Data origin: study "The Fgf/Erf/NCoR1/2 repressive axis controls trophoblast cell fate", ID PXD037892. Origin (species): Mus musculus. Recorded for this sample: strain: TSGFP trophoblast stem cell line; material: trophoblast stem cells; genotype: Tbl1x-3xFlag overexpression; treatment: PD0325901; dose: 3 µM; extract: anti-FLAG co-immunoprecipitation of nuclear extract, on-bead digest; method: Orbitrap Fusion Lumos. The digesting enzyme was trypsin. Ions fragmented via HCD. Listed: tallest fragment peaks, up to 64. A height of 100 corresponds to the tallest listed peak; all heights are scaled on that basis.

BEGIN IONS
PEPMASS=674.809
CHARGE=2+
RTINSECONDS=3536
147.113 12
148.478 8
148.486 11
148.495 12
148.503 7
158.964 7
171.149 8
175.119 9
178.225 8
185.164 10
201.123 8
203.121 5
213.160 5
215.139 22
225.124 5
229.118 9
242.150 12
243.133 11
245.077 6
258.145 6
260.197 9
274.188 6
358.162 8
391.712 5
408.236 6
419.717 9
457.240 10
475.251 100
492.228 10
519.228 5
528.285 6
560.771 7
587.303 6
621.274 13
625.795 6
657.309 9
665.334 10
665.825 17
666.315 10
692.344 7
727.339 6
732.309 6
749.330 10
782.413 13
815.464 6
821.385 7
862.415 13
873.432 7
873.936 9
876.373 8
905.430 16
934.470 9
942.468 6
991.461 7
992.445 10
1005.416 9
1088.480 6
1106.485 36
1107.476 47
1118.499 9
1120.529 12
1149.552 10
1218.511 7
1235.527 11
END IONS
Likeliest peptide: LQ(deam)DELQESEEK, 0.95
Molecular formula: C55H89N13O26
Explained intensity: 25%
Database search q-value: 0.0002
From protein: Kinesin-like protein KIF20B (Kif20b, Q80WE4)
Order taken from the database: S8-E10
Peak identities: y1 at 147.113; a2 at 215.139; b2-H2O at 225.124; b2 at 243.133; y2-H2O at 258.145; b3 at 358.162; y4 at 492.228; y5 at 621.274; y6-NH3 at 732.309; y6 at 749.330; y7 at 862.415; y8 at 991.461; y9-H2O at 1088.480; y9 at 1106.485; y10-NH3 at 1218.511; y10 at 1235.527